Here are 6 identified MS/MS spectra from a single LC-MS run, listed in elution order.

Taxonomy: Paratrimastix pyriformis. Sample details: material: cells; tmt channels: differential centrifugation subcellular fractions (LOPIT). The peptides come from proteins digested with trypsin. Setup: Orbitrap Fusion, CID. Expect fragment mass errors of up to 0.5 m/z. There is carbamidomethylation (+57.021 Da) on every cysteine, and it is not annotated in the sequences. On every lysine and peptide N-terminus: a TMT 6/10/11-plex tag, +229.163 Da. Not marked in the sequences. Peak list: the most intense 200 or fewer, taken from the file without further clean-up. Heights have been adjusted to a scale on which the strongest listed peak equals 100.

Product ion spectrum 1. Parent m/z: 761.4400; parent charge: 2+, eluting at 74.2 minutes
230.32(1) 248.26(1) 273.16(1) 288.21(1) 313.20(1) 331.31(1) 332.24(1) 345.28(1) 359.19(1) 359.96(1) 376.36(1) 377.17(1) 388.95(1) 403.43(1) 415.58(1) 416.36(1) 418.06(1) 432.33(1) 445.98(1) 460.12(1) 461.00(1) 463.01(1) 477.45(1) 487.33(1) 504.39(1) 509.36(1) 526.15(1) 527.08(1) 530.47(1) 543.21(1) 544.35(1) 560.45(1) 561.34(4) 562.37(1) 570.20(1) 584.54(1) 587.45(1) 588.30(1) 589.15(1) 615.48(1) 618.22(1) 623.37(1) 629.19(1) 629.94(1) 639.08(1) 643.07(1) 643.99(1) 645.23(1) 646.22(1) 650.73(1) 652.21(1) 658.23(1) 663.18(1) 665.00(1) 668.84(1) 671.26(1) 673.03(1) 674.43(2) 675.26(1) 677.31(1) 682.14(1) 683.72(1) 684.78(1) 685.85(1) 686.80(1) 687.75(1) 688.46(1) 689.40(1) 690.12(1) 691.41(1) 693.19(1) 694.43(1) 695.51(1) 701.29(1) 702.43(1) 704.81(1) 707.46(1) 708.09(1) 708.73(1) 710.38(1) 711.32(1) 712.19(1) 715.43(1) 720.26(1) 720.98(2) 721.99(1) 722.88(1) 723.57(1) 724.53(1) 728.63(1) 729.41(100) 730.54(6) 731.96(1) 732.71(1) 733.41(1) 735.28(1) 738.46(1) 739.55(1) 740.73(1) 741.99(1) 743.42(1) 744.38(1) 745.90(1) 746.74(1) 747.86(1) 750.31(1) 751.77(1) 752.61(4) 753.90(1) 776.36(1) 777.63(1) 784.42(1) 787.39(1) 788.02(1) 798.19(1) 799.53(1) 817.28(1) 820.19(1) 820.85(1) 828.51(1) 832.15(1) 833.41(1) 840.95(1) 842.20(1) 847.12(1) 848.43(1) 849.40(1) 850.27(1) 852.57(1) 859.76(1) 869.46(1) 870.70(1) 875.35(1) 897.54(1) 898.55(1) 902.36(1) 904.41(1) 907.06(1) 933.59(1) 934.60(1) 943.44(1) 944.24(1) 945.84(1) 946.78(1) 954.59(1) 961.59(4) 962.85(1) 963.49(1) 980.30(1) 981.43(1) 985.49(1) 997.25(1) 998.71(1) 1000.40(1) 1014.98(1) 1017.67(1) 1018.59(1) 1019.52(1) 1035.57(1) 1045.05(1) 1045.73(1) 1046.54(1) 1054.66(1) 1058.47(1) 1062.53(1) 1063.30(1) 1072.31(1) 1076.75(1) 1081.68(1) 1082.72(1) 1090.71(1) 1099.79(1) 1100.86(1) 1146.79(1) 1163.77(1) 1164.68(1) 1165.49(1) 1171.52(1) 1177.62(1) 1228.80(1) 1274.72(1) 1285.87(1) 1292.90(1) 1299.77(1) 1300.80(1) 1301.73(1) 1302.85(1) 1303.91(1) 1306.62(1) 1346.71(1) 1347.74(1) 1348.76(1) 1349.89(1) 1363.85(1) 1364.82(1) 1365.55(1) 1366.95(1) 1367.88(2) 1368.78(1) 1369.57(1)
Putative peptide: ETQM[Oxidation]ILGQK
Match probability: 0.90
Molecular formula: C60[13C]8H118N14[15N]2O20S; Calculated monoisotopic mass: 1520.8638 Da; Cleavages seen: 1 of 8; Species: Paratrimastix pyriformis
Fragment annotation: y3 561.34, y3 isotope 562.37, precursor-H2O++ 752.61, b6 961.59

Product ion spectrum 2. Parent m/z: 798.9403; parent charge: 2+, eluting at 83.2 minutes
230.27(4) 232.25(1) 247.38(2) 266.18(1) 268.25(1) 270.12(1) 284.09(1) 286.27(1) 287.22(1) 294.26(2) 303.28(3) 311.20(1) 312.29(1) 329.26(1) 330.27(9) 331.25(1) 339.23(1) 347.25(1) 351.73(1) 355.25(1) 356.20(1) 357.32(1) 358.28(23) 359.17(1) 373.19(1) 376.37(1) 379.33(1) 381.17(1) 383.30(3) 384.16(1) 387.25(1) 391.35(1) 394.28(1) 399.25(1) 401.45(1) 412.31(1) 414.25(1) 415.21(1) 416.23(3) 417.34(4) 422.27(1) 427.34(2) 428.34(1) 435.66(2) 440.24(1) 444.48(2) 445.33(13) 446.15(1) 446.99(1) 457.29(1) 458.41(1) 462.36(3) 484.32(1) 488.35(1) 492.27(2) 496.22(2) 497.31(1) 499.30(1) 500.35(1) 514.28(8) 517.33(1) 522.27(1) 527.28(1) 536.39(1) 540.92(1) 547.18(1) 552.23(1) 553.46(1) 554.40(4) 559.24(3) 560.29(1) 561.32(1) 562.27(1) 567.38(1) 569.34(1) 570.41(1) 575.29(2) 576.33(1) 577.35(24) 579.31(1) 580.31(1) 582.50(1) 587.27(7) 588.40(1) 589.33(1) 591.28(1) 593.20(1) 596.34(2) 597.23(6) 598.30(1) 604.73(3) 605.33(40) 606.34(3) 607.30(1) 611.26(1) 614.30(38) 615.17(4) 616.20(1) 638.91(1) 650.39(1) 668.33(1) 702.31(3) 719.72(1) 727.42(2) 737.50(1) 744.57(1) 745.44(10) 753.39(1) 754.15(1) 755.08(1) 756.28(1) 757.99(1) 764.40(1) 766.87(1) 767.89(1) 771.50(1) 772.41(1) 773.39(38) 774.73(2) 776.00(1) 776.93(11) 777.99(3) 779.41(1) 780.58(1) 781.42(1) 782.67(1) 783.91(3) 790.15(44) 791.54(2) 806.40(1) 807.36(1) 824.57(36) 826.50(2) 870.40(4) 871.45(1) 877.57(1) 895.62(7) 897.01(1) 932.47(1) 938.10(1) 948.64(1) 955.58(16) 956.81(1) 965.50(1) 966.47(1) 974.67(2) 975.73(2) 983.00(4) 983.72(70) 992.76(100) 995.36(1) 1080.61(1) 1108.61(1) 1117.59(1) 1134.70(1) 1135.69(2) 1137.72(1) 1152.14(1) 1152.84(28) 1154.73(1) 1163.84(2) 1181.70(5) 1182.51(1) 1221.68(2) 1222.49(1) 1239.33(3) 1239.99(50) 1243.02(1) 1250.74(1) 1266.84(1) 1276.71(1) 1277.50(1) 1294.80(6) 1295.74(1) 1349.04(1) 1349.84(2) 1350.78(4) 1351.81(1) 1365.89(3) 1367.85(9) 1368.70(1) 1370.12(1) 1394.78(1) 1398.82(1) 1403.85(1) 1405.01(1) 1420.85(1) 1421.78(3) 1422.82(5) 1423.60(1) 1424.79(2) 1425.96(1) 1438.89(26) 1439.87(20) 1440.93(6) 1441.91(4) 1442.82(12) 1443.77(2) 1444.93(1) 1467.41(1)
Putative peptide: QSCPAPIPTIAGR
Match probability: 0.99
Molecular formula: C66[13C]4H118N19[15N]O20S; Calculated monoisotopic mass: 1595.8657 Da; Cleavages seen: 11 of 12; Species: Paratrimastix pyriformis
Fragment annotation: y3 303.28, a1 330.27, b1 358.28, b1 isotope 359.17, y4 416.23, a2 417.34, b2-H2O 427.34, b2 445.33, b2 isotope 446.15, a3 577.35, b3-H2O 587.27, b3-H2O isotope 588.40, b3 605.33, b3 isotope 606.34, y6 614.30, y6 isotope 615.17, b4 702.31, a5 745.44, b5 773.39, precursor-H2O++ 790.15, y8 824.57, b6 870.40, b6 isotope 871.45, y9 895.62, a7 955.58, b7 983.72, y10 992.76, y11 1152.84, b9 1181.70, b9 isotope 1182.51, y12-H2O 1221.68, y12-H2O isotope 1222.49, y12 1239.99, b10 1294.80, b10 isotope 1295.74, b11 1365.89, b12 1422.82

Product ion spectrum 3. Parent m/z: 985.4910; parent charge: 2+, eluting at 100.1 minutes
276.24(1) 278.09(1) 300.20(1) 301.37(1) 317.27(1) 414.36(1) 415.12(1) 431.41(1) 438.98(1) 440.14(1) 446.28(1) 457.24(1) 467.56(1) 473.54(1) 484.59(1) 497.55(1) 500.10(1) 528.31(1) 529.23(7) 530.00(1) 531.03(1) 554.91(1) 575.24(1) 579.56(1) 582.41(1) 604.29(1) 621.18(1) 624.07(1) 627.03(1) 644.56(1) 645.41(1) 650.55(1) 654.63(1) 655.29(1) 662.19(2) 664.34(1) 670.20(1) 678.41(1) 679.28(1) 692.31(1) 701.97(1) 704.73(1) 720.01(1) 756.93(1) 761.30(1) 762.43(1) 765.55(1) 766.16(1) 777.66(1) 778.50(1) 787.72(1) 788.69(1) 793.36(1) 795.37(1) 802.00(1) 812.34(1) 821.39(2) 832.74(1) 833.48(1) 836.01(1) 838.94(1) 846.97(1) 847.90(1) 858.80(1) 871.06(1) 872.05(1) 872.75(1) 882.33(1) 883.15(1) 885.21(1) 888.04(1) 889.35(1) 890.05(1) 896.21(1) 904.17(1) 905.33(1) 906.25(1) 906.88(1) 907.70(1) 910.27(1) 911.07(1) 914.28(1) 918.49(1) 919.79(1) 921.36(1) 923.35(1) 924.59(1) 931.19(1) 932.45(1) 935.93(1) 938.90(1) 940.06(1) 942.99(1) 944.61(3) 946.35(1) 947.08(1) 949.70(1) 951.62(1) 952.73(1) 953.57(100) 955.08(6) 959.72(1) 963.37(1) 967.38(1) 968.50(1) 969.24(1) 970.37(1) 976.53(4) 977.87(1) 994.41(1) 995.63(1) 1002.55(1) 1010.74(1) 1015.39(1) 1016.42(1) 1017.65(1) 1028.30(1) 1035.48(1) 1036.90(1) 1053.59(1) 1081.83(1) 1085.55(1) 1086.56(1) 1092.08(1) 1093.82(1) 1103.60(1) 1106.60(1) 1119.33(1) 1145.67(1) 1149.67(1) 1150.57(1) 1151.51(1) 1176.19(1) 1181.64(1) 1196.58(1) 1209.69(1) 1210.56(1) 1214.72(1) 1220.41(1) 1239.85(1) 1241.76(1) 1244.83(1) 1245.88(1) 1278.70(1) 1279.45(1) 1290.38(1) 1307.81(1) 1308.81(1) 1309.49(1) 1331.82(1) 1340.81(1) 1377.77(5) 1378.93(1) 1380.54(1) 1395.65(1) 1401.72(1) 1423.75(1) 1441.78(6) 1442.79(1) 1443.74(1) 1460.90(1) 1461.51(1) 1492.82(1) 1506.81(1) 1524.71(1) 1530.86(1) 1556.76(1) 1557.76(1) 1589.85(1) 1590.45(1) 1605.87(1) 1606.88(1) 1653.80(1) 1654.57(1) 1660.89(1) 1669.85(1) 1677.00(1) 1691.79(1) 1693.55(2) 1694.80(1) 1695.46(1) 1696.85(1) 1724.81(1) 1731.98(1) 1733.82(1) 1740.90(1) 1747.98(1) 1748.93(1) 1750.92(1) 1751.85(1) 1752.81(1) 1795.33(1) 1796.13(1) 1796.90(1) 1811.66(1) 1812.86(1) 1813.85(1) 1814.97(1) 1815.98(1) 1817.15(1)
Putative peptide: ALDYEM[Oxidation]LQVSEEAAR
Match probability: 0.90
Molecular formula: C81[13C]4H137N20[15N]O30S; Calculated monoisotopic mass: 1968.9665 Da; Cleavages seen: 2 of 14; Species: Paratrimastix pyriformis
Fragment annotation: b3 529.23, b5 821.39, precursor-H2O++ 976.53, b10-H2O 1377.77, b10-H2O isotope 1378.93, y12 1441.78, y12 isotope 1442.79

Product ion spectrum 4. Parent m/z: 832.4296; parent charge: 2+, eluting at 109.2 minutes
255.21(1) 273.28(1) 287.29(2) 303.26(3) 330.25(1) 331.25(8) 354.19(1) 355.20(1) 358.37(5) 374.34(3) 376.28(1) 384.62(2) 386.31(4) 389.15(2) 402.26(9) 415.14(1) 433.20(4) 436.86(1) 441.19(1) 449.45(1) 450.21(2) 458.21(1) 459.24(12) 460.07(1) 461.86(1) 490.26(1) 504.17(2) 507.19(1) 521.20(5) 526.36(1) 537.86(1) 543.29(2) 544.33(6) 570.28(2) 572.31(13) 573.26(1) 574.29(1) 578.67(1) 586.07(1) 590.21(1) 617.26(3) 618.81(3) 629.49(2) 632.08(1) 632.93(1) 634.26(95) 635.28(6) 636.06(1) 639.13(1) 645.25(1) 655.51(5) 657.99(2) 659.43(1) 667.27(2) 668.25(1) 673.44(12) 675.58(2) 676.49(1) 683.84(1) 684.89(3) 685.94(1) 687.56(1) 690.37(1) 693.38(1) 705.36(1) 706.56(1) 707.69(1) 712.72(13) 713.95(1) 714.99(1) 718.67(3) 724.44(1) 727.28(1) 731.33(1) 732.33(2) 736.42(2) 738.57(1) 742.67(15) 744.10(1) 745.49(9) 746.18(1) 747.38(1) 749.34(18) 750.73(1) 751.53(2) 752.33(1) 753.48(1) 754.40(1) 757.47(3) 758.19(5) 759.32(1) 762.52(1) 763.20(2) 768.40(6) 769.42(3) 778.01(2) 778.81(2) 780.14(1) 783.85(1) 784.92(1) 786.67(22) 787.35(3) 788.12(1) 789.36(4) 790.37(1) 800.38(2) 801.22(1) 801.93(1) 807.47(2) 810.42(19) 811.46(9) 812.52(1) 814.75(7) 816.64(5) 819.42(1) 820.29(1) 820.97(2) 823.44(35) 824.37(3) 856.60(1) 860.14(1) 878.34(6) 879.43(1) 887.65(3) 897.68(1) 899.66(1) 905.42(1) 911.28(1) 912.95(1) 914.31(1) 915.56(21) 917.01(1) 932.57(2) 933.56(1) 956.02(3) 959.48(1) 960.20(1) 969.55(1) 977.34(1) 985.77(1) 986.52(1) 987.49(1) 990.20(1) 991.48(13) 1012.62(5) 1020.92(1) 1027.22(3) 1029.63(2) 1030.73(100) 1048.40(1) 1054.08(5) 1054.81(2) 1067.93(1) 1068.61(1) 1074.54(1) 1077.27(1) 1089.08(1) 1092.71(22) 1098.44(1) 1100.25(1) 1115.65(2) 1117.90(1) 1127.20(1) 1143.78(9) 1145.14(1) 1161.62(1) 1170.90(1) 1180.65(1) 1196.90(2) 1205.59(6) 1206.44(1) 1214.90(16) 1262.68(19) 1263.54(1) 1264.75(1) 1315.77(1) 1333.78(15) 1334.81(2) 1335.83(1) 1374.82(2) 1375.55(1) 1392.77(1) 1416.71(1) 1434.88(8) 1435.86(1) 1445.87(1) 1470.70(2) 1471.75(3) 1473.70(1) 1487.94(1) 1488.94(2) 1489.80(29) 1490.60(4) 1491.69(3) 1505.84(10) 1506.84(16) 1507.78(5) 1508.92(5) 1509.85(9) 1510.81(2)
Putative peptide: TAGLTLEDLACDR
Match probability: 0.99
Molecular formula: C66[13C]4H119N18[15N]O25S; Calculated monoisotopic mass: 1662.8450 Da; Cleavages seen: 11 of 12; Species: Paratrimastix pyriformis
Fragment annotation: a1 303.26, b1 331.25, a2 374.34, b2 402.26, y3-NH3 433.20, y3 450.21, b3 459.24, b3 isotope 460.07, y4-NH3 504.17, y4 521.20, a4 544.33, b4 572.31, b4 isotope 573.26, y5-NH3 617.26, y5 634.26, y5 isotope 635.28, b5-H2O 655.51, b5 673.44, y6-NH3 732.33, y6 749.34, b6-H2O 768.40, b6-H2O isotope 769.42, b6 786.67, precursor-H2O++ 823.44, y7 878.34, y7 isotope 879.43, a7 887.65, b7 915.56, y8 991.48, b8-H2O 1012.62, b8 1030.73, y9 1092.71, b9 1143.78, y10 1205.59, y10 isotope 1206.44, b10 1214.90, y11 1262.68, y11 isotope 1263.54, y12 1333.78, y12 isotope 1334.81, b12-H2O 1471.75, b12 1489.80, b12 isotope 1490.60

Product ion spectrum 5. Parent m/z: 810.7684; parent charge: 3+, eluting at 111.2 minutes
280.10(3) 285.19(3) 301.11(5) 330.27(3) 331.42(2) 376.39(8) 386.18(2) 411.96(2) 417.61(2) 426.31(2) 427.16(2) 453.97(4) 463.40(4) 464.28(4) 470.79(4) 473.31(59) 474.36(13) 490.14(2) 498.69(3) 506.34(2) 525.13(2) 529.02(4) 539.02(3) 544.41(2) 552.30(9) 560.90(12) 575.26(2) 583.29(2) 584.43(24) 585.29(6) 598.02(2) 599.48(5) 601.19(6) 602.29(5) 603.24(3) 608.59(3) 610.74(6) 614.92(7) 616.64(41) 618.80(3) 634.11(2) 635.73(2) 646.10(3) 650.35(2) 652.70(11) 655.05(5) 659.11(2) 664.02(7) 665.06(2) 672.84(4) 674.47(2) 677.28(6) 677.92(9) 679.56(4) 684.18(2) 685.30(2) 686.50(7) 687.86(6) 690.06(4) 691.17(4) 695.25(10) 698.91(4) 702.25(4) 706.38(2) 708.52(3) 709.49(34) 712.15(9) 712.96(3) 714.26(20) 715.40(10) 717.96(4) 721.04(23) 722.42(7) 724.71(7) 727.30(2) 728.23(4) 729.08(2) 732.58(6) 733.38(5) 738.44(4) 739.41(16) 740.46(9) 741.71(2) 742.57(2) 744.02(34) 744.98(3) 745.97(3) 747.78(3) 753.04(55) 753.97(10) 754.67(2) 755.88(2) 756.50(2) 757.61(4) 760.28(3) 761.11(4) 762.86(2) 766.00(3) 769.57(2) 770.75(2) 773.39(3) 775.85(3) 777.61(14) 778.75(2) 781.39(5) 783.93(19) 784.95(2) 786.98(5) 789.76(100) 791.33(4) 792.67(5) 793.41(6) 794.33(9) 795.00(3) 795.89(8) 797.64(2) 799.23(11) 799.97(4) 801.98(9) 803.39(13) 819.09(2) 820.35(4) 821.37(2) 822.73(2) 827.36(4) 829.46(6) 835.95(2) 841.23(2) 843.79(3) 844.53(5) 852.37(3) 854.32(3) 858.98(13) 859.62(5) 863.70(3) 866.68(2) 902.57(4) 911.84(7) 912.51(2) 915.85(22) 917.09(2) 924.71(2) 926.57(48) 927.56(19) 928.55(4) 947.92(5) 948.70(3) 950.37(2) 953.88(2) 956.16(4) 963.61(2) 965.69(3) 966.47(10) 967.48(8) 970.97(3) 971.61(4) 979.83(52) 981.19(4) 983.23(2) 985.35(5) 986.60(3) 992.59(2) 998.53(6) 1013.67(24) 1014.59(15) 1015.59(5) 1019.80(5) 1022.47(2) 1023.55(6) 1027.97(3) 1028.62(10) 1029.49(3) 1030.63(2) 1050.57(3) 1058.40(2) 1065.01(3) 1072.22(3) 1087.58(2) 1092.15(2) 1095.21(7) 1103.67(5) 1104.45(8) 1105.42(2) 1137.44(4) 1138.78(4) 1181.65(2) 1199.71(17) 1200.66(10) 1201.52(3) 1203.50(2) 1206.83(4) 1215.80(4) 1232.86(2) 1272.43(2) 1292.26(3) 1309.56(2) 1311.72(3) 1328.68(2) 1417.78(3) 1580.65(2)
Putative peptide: M[Oxidation]LLAEYHQWSPDLQPK
Match probability: 0.99
Molecular formula: C106[13C]8H174N24[15N]2O30S; Calculated monoisotopic mass: 2429.2819 Da; Cleavages seen: 11 of 15; Species: Paratrimastix pyriformis
Fragment annotation: y2 473.31, y2 isotope 474.36, b7++ 552.30, y3-NH3 584.43, b8++ 616.64, b4 674.47, b9++ 709.49, y4 714.26, y4 isotope 715.40, b10-H2O++ 744.02, b10++ 753.04, b5 803.39, y5 829.46, b12++ 858.98, b13++ 915.85, y6 926.57, y6 isotope 927.56, b6 966.47, b6 isotope 967.48, b14++ 979.83, y7 1013.67, y7 isotope 1014.59, b7 1103.67, y8 1199.71, y8 isotope 1200.66, b9 1417.78

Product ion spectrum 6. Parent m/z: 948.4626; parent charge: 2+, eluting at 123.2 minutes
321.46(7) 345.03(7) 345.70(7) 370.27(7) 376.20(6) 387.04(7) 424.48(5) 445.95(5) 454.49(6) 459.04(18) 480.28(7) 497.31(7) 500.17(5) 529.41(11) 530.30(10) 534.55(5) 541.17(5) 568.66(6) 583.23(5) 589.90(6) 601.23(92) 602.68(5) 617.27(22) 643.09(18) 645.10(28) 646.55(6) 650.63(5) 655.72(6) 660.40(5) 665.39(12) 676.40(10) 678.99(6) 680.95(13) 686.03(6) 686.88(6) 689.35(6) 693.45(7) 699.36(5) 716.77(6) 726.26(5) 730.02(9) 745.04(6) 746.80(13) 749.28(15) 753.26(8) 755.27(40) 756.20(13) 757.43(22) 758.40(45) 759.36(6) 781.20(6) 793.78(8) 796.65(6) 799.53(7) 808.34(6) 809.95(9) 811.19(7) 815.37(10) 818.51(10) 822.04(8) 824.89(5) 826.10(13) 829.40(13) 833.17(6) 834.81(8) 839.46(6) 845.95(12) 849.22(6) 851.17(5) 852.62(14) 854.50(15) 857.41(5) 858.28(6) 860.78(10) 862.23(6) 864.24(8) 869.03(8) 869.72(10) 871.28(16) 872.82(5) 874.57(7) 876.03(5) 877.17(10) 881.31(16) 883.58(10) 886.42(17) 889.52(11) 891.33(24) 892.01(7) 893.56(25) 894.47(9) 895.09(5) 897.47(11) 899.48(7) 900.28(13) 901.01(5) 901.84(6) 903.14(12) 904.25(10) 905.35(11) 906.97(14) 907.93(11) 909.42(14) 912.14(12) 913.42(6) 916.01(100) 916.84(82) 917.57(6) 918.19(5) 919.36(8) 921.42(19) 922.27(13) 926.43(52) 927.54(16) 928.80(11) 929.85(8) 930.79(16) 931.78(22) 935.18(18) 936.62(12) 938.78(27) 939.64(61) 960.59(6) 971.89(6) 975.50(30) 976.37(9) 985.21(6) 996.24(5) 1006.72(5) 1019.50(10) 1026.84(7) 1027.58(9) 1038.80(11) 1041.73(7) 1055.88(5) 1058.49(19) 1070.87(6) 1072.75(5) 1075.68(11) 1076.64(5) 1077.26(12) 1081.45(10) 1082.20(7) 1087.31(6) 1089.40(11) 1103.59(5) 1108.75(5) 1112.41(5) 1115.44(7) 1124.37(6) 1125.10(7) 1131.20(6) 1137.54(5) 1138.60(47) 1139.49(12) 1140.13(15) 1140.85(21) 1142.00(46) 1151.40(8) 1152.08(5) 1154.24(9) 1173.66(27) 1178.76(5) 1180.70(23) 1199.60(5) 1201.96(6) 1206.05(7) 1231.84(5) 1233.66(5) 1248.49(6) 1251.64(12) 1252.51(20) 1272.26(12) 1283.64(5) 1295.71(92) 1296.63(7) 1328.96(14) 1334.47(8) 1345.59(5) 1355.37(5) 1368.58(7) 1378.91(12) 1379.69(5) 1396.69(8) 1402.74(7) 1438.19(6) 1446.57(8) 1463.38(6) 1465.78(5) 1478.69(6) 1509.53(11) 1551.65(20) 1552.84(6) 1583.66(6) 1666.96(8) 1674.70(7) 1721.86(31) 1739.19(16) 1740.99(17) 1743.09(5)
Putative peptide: DNWIYCVDTLPDR
Match probability: 0.99
Molecular formula: C81[13C]4H127N20[15N]O26S; Calculated monoisotopic mass: 1894.9086 Da; Cleavages seen: 9 of 12; Species: Paratrimastix pyriformis
Fragment annotation: y4 500.17, y5 601.23, a3 617.27, y6-NH3 699.36, b4 758.40, b4 isotope 759.36, y7 815.37, a5 893.56, b5 921.42, b5 isotope 922.27, precursor-H2O++ 939.64, y8 975.50, y8 isotope 976.37, b6 1081.45, y9 1138.60, y9 isotope 1139.49, b7 1180.70, y10-H2O 1233.66, y10 1251.64, b8 1295.71, b8 isotope 1296.63, b9 1396.69, y12 1551.65, y12 isotope 1552.84, b12 1721.86